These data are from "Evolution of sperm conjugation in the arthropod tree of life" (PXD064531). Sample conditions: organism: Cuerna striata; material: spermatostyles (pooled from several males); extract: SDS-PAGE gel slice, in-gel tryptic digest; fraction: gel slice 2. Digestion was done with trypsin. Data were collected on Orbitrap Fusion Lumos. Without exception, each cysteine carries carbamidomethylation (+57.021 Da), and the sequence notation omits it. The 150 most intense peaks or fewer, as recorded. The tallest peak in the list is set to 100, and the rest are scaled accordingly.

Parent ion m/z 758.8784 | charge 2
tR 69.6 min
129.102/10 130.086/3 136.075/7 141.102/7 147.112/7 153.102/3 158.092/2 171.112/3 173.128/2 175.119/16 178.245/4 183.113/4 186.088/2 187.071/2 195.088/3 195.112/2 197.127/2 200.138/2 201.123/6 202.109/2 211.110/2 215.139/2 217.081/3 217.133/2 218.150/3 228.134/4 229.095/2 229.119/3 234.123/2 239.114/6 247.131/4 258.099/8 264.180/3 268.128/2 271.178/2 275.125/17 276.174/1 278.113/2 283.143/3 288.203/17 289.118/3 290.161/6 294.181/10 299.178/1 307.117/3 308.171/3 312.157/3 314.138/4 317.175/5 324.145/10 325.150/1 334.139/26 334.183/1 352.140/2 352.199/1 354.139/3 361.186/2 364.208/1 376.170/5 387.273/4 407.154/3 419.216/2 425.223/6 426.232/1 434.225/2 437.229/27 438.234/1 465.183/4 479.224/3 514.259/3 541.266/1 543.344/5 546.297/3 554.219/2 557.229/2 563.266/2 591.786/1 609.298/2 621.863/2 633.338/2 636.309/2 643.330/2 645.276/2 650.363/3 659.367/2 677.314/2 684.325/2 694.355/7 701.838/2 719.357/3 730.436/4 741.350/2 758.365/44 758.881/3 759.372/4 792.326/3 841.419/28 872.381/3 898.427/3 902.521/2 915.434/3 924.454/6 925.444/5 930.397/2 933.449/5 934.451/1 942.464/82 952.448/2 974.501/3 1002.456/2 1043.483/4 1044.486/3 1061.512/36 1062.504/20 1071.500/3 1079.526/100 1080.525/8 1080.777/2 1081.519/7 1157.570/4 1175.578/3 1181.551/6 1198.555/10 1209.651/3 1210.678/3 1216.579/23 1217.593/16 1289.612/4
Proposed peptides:
* INNLEEQLESEAK, 0.90
Modified residues: none
Precursor mass error: +0.4 ppm
Bonds covered: 7 of 12
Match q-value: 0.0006
Protein: Myosin tail domain-containing protein (g.35011, A0A1B6G7Z8)
Precursor neutral mass: 1515.742 Da
Interpreted peaks: 129.10 (y1-H2O) | 130.09 (y1-NH3) | 147.11 (y1) | 200.14 (a2) | 201.12 (y2-NH3) | 211.11 (b2-NH3) | 218.15 (y2) | 228.13 (b2) | 434.23 (y4) | 563.27 (y5) | 636.31 (y11-H2O^2) | 758.88 (prec^2) | 915.43 (y8-H2O) | 933.45 (y8) | 934.45 (y8 iso1) | 1157.57 (y10-H2O) | 1175.58 (y10) | 1289.61 (y11)